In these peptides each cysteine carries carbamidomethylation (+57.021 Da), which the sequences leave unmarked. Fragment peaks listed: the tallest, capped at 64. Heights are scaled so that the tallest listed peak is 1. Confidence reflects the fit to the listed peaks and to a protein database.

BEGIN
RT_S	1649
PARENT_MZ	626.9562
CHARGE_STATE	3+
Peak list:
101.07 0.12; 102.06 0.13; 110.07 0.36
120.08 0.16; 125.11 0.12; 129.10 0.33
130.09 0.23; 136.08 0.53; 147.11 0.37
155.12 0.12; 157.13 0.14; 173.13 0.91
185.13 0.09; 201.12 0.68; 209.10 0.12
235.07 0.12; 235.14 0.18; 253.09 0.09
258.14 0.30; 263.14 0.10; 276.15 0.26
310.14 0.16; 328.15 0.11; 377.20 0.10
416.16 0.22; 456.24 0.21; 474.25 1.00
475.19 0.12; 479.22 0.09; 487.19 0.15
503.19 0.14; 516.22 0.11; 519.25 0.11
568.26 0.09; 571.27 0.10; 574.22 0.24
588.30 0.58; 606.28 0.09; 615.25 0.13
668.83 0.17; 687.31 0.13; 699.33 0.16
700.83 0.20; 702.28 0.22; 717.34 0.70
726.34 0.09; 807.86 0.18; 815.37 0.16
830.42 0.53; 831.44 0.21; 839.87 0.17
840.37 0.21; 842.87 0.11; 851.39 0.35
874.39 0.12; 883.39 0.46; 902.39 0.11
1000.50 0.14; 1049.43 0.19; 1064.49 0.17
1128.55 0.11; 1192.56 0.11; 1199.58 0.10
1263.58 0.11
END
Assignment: LSYDHAQSM[+15.9949]IENPTEK - 0.99
Elemental formula: C79H123N21O30S
Theoretical neutral mass: 1877.8465 Da
Error: +0.1 ppm
Intensity explained: 81%
Cleavages seen: 13 of 15
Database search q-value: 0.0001
Source protein: DIS3-like exonuclease 2 (Dis3l2, Q8CI75)
Residues: 490-505
Organism: Mus musculus
Identified fragments:
101.07	immonium Q
102.06	immonium E
110.07	immonium H
129.10	y1-18
130.09	y1-17
136.08	immonium Y
147.11	y1
173.13	a2
201.12	b2
209.10	internal HA
235.07	internal SM[+15.9949]
253.09	internal DH
258.14	y2-18
276.15	y2
310.14	internal PTE-18
328.15	internal PTE
377.20	y3
416.16	internal YDH
456.24	y4-18
474.25	y4
487.19	internal YDHA
503.19	internal SYDH
516.22	b9-18^2
571.27	y5-17
588.30	y5
668.83	y12-64^2
687.31	b6
699.33	y6-18
700.83	y12^2
717.34	y6
815.37	b7
830.42	y7
839.87	y14^2
840.37	y14^2 M+1
851.39	y15-64^2
874.39	y15-18^2
883.39	y15^2
1000.50	y9-64
1049.43	b9
1064.49	y9
1128.55	y10-64
1192.56	y10
1263.58	y11

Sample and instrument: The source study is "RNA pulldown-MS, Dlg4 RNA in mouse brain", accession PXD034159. Sample: Mus musculus. The peptides result from digestion with trypsin. Acquisition instrument: Q Exactive HF.